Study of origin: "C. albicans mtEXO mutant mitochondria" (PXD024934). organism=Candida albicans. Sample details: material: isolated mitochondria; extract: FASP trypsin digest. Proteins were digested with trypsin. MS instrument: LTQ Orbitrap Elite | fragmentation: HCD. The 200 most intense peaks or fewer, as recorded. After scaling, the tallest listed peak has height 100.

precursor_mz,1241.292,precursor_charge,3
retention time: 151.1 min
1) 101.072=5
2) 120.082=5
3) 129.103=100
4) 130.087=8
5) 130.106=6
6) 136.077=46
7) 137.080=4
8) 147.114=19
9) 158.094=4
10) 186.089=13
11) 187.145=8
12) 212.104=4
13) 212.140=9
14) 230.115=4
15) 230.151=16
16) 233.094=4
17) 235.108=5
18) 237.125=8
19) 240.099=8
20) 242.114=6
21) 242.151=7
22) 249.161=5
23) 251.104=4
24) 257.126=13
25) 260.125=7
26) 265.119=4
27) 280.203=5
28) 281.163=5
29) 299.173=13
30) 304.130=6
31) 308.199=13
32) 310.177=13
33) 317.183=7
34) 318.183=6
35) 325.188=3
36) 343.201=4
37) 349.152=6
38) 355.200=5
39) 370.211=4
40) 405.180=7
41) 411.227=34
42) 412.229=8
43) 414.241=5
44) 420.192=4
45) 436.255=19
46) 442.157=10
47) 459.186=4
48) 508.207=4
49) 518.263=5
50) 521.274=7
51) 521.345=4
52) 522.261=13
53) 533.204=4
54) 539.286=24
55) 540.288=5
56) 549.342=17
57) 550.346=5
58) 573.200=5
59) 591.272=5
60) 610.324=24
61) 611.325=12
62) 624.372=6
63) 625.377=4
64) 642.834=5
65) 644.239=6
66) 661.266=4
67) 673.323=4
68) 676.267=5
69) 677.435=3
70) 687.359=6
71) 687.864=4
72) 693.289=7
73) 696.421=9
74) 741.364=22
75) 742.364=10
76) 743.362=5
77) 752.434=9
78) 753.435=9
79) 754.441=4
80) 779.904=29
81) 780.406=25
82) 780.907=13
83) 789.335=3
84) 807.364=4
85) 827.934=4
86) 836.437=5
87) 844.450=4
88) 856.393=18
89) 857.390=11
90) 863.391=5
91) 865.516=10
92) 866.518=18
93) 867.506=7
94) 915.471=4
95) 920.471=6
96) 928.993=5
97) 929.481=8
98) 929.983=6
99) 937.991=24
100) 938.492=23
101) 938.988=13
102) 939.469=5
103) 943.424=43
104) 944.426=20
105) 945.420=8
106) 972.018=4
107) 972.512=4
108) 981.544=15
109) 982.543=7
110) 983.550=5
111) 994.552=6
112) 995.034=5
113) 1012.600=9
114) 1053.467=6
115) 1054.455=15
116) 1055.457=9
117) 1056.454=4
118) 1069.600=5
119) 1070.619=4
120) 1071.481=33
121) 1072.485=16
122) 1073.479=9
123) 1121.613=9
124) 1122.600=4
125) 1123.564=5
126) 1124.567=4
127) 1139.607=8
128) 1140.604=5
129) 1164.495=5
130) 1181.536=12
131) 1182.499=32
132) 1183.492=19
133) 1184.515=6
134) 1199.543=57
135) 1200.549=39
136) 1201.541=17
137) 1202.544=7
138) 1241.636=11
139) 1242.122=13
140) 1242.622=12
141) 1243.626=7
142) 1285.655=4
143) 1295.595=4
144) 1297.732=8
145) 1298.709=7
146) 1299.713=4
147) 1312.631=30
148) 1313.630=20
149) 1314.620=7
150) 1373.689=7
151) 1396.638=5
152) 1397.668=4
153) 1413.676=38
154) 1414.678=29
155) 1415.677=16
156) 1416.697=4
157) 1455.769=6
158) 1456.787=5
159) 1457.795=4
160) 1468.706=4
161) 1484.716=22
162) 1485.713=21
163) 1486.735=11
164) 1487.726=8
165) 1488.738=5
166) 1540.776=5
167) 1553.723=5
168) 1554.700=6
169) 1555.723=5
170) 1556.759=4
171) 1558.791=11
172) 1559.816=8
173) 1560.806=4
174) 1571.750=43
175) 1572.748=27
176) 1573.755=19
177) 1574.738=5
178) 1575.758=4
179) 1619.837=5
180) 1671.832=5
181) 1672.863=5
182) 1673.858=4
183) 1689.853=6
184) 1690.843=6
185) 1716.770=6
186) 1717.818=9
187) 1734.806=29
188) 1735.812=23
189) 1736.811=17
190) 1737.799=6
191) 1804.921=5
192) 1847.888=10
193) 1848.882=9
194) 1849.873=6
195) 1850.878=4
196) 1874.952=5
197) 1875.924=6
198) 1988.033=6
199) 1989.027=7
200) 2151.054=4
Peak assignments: y(1)+ at 147.114 | y(2)+ at 310.177 | y(3)+ at 411.227 | y(4)+ at 539.286 | y(5)+ at 610.324 | y(6)+ at 741.364 | y(7)+ at 856.393 | y(8)+ at 943.424 | y(9)+ at 1071.481 | y(10)+ at 1199.543 | y(11)+ at 1312.631 | y(12)+ at 1413.676 | y(13)+ at 1484.716 | y(14)+ at 1571.750 | y(15)+ at 1734.806 | y(16)+ at 1847.888 | b(3)+ at 317.183 | b(4)+ at 414.241 | b(6)+ at 624.372 | b(7)+ at 752.434 | b(8)+ at 865.516 | b(9)+ at 1012.600 | b(10)+ at 1069.600 | b(12)+ at 1297.732 | b(18)+ at 1874.952 | b(18)++ at 937.991 | b(19)+ at 1988.033 | b(29)++ at 1556.759 | y(1)-H2O+ at 129.103 | y(1)-NH3+ at 130.087 | y(4)-H2O+ at 521.274 | y(4)-NH3+ at 522.261 | y(7)-NH3++ at 420.192 | y(9)-H2O+ at 1053.467 | y(9)-NH3+ at 1054.455 | y(10)-H2O+ at 1181.536 | y(10)-H2O++ at 591.272 | y(11)-NH3+ at 1295.595 | y(12)-NH3+ at 1396.638 | y(14)-H2O+ at 1553.723 | y(14)-NH3+ at 1554.700 | b(3)-H2O+ at 299.173 | b(16)-NH3+ at 1672.863 | b(16)-H2O++ at 836.437 | b(18)-H2O++ at 928.993 | b(18)-NH3++ at 929.481 | int. AN-CO at 158.094 | int. AN at 186.089 | int. QT-H2O at 212.104 | int. TK-H2O at 212.140 | int. QT at 230.115 | int. TK at 230.151 | int. YS-H2O at 233.094 | int. YA at 235.108 | int. TY-CO at 237.125 | int. SAT-H2O at 242.114 | int. IQ at 242.151 | int. YS at 251.104 | int. QQ at 257.126 | int. SAT at 260.125 | int. TY at 265.119 | int. PPI at 308.199 | int. LFG at 318.183 | int. TIQ-H2O at 325.188 | int. TIQ at 343.201 | int. YAN at 349.152 | int. IQQ at 370.211 | int. PPIQ at 436.255 | int. QQSD at 459.186 | int. PPIQL at 549.342 | imm Q at 101.072 | imm F at 120.082 | imm Y at 136.077 | y(1)-H2O+ iso1 at 130.106 | imm Y iso1 at 137.080 | y(3)+ iso1 at 412.229 | y(4)+ iso1 at 540.288 | int. PPIQL iso1 at 550.346 | y(5)+ iso1 at 611.325 | b(6)+ iso1 at 625.377 | y(6)+ iso1 at 742.364 | y(6)+ iso2 at 743.362 | y(7)+ iso1 at 857.390 | b(18)-NH3++ iso1 at 929.983 | b(18)++ iso1 at 938.492 | b(18)++ iso2 at 938.988 | y(8)+ iso1 at 944.426 | y(9)-NH3+ iso1 at 1055.457 | y(9)-NH3+ iso2 at 1056.454 | y(9)+ iso1 at 1072.485 | y(9)+ iso2 at 1073.479 | y(10)+ iso1 at 1200.549 | y(11)+ iso1 at 1313.630 | y(12)+ iso1 at 1414.678 | y(12)+ iso2 at 1415.677 | y(13)+ iso1 at 1485.713 | y(14)+ iso1 at 1572.748 | y(14)+ iso2 at 1573.755 | b(16)-NH3+ iso1 at 1673.858 | y(15)+ iso1 at 1735.812 | y(15)+ iso2 at 1736.811 | y(16)+ iso1 at 1848.882 | y(16)+ iso2 at 1849.873 | y(16)+ iso3 at 1850.878 | b(19)+ iso1 at 1989.027
Rank 1: STKPPIQLFGIDGTYANALYSATIQQSDMAQTYK (99%)
Modifications: none; Chemical formula: C166H257N41O54S; Bonds covered: 24 of 33; Source protein: ATP synthase subunit 5, mitochondrial (ATP5, Q5A7P7); Organism: Candida albicans; Residues whose order the peaks leave open: S1-K3, P5-I6, I11-D12, G13-A18